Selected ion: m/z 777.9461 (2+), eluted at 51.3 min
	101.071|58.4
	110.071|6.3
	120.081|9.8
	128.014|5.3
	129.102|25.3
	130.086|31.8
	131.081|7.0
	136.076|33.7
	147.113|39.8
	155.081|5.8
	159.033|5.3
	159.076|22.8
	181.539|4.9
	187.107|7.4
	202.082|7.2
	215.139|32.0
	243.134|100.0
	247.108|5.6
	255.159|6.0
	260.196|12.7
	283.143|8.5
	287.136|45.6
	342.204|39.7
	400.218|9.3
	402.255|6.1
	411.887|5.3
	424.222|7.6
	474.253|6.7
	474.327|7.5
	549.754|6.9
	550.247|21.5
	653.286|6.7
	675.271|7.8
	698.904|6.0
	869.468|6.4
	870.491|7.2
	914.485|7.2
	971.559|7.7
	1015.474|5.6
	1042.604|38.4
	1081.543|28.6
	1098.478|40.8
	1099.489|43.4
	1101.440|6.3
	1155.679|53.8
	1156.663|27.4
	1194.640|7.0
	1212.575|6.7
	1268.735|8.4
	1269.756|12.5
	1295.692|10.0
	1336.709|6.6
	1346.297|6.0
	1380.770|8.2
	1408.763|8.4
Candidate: SAQILAERPDLTIK 99%
Molecular formula: C68H119N19O22; Mass error: -0.0 ppm; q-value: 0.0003; Observed mass: 1553.878 Da; Residues whose order the peaks leave open: S1-A2, E7-R8, P9-D10
Ions assigned:
imm(Q) 101.071
y1-H2O 129.102
y1-NH3 130.086
a2 131.081
y1 147.113
b2 159.076
y2 260.196
b3 287.136
b4 400.218
y4 474.327
y12^2 698.904
b8 869.468
y8 971.559
y9 1042.604
b10 1081.543
y10 1155.679
b11 1194.640
y11 1268.735
b12 1295.692
b13 1408.763

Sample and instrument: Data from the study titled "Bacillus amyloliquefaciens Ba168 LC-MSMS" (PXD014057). Sample origin: Bacillus amyloliquefaciens. Conditions of this sample: strain: Ba168 (CGMCC 6462); material: culture supernatant proteins; medium: inorganic nitrogen medium (glucose, ammonium sulfate); time: 72 h; extract: ammonium sulfate precipitate, tryptic digest. The protein sample was treated with trypsin for digestion. The data come from Q Exactive.